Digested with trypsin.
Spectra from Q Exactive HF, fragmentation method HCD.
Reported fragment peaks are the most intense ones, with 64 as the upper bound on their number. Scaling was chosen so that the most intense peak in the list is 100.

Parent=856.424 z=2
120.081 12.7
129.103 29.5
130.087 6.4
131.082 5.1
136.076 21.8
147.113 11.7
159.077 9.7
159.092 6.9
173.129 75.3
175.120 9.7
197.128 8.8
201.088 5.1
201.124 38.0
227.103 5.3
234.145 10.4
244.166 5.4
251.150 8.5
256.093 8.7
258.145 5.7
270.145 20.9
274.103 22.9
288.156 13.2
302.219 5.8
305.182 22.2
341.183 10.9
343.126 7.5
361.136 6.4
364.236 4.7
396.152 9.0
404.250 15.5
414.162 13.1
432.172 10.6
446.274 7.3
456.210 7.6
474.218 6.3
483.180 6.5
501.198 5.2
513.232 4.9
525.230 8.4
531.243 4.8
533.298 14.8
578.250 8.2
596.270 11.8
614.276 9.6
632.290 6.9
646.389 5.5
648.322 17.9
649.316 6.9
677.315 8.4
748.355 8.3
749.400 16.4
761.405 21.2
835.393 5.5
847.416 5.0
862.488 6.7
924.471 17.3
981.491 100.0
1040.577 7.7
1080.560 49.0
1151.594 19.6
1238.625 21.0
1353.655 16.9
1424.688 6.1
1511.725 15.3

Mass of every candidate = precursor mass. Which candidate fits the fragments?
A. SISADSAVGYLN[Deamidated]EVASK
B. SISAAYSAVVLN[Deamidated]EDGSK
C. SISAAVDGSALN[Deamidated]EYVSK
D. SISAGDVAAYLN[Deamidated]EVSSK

Candidate A. The number of matched b and y ions is 19 for A, 7 for B, 8 for C and 8 for D.

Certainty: confident
Peak annotations: y1-18 at 129.10, y1-17 at 130.09, internal SA-28 at 131.08, Y immonium at 136.08, y1 at 147.11, internal SA at 159.08, a2 at 173.13, b2 at 201.12, y2 at 234.15, internal SAD-18 at 256.09, internal SAV at 258.15, b3-18 at 270.15, internal SAD at 274.10, b3 at 288.16, y3 at 305.18, b4-18 at 341.18, internal SADS at 361.14, y4 at 404.25, b5-18 at 456.21, b5 at 474.22, y5 at 533.30, b7-18 at 614.28, b7 at 632.29, y6 at 648.32, y7 at 761.41, prec-18^2 at 847.42, y8 at 924.47, y9 at 981.49, y10 at 1080.56, y11 at 1151.59, y12 at 1238.63, y13 at 1353.66, y14 at 1424.69, y15 at 1511.73